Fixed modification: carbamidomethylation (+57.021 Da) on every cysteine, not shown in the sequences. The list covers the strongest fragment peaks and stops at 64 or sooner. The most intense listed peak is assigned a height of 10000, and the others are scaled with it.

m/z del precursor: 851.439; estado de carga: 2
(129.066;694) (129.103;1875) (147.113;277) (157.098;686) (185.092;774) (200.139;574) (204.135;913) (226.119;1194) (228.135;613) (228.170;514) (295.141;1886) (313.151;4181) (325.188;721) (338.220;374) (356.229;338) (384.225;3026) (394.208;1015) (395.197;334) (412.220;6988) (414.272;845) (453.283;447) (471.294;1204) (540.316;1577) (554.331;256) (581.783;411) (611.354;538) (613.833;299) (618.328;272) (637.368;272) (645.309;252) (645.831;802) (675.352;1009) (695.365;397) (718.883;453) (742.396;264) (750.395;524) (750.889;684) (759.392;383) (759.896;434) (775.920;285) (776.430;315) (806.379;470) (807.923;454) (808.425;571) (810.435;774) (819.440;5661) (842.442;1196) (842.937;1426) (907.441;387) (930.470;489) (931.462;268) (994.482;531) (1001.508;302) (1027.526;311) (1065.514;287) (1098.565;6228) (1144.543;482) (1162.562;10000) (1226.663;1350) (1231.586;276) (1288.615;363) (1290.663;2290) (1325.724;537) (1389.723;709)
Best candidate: SPQVKPASTMGM(ox)GPLGK - confident, 99%
Molecular formula: C72H124N20O23S2 | Calculated mass: 1700.8590 Da | From protein: Treacle protein (TCOF1, Q13428) | Taxon: Homo sapiens | Order not fixed by the main ion series: A7-S8, T9-M10, P14-L15
Ion assignments: 1162.562 y12; 412.220 b4; 1098.565 y12-CH4SO; 819.440 parent-CH4SO++; 313.151 b3; 384.225 a4; 1290.663 y13; 295.141 b3-H2O; 129.103 y1-H2O; 540.316 b5; 842.937 parent-H2O++ M+1; 1226.663 y13-CH4SO; 471.294 y5; 842.442 parent-H2O++; 226.119 internal PQ; 394.208 b4-H2O; 675.352 y7; 204.135 y2; 414.272 y4; 645.831 y13++; 185.092 b2; 325.188 internal PQV; 1389.723 y14; 157.098 a2; 750.889 y15-NH3++; 228.135 internal QV; 200.139 internal QV-CO; 808.425 y16++ M+1; 611.354 y7-CH4SO; 1325.724 y14-CH4SO; 750.395 y15-H2O++; 228.170 internal VK; 930.470 y10-CH4SO; 1144.543 y12-H2O; 807.923 y16++; 453.283 internal PQVK; 759.896 y15++ M+1; 581.783 y12++; 695.365 y14++; 907.441 y9; 759.392 y15++; 1288.615 b13; 356.229 internal QVK; 395.197 b4-NH3; 1027.526 b10; 1001.508 y11-CH4SO; 613.833 y13-CH4SO++; 1065.514 y11; 775.920 y16-CH4SO++; 147.113 y1; 1231.586 b12; 637.368 b6; 618.328 y6; 742.396 y8-CH4SO; 554.331 y6-CH4SO

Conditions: The sample was obtained from Homo sapiens. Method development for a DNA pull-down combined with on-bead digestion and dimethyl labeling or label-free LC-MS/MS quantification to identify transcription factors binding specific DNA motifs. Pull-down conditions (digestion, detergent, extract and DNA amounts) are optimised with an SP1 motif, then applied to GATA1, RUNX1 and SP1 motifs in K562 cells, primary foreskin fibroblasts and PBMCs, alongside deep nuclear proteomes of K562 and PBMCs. Sample details: treatment: SP1 motif DNA; method: label-free; digestion: trypsin and LysC. The enzyme used for digestion was trypsin. The peptide ions were fragmented by HCD.